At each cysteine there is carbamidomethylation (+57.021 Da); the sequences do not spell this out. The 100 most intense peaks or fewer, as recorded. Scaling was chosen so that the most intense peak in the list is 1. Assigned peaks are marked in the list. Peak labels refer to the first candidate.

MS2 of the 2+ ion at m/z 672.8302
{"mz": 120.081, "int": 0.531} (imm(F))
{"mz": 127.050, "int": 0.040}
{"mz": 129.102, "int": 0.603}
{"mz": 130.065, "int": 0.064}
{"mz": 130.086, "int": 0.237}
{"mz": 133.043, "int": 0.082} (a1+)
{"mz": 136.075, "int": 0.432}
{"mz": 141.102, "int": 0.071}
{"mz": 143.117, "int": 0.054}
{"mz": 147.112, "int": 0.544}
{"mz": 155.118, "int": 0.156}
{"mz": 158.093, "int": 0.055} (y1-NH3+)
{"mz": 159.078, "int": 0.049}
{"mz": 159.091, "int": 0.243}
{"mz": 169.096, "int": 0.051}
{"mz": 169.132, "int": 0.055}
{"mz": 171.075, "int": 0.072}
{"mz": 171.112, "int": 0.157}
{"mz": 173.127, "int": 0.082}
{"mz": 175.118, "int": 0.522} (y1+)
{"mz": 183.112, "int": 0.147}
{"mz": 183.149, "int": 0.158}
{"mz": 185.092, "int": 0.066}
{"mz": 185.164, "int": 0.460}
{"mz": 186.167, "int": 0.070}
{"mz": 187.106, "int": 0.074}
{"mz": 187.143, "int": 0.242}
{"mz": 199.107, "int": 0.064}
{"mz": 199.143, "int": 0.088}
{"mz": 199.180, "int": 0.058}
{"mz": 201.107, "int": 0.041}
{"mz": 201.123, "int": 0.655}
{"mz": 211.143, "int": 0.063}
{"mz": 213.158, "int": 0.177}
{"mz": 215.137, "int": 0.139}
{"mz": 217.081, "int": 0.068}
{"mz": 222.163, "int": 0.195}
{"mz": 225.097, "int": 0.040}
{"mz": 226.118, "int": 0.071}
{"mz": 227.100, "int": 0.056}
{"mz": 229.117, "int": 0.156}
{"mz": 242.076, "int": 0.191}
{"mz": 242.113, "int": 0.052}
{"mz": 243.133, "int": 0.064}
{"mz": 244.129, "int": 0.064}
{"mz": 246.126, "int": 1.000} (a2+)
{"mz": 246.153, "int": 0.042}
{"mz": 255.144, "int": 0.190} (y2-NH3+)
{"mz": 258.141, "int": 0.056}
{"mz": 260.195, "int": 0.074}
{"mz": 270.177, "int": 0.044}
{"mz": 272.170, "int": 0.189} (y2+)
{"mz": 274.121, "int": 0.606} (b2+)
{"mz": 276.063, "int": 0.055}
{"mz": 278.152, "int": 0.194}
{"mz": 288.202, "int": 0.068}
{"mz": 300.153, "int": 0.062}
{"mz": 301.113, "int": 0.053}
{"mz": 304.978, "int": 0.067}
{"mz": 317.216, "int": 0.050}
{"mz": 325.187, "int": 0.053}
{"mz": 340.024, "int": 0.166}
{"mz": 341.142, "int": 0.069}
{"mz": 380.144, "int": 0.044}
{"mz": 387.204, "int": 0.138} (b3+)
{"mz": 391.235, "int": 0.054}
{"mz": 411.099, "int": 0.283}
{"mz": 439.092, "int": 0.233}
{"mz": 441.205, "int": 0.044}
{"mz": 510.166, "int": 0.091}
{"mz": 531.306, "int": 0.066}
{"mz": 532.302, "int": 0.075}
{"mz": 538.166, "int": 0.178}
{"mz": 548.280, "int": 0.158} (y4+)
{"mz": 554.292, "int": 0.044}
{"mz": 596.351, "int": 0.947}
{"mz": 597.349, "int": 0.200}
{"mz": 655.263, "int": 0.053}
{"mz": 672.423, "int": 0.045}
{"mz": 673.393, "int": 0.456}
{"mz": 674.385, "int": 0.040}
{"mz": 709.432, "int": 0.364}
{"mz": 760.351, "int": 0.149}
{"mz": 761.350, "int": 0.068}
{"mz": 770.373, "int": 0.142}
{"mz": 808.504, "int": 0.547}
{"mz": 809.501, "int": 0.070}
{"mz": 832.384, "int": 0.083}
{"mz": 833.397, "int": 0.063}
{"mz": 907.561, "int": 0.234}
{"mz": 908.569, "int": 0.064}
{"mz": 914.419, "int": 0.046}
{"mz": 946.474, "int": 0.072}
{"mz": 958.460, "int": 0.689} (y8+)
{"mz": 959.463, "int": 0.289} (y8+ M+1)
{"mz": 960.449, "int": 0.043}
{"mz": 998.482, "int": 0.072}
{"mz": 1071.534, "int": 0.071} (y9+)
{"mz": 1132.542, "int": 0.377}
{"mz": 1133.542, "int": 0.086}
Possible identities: {"CLLPTPDEFPR": "secure, 99%"}
PTMs: only the fixed ones | Molecular formula: C60H93N15O18S | Monoisotopic mass: 1343.6544 Da | Intensity explained: 26% | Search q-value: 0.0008 | Protein match: pre-mRNA 3' end processing protein WDR33 (Wdr33, Q8K4P0) | Residues: 1156-1166 | Observed mass: 1343.646 Da | Order not fixed by the main ion series: C1-L2, P4-D7, E8-F9

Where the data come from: This sample is of Mus musculus origin. Recorded for this sample: material: male germ cells; fraction: fraction 2. The proteins had been digested by trypsin. Data were collected with HCD fragmentation on Q Exactive HF.